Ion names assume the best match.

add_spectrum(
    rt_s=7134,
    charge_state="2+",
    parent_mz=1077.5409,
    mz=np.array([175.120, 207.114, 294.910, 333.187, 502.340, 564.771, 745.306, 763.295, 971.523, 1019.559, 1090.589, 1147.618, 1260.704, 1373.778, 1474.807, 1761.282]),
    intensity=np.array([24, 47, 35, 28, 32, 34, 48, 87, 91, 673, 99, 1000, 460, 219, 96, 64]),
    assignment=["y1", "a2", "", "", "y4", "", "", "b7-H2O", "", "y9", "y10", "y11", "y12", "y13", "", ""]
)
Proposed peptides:
1) SFSDDQTLLGAPSGFEITIR, 90%
Error: +1.5 ppm
Share of listed intensity explained: 87%
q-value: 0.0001
Residues the ladder does not order: S1-T7, P12-E16, I17-I19

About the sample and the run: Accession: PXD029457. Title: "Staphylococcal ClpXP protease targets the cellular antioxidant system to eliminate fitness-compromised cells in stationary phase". Derived from Staphylococcus aureus. Digest: trypsin. MS used: Orbitrap Fusion Lumos.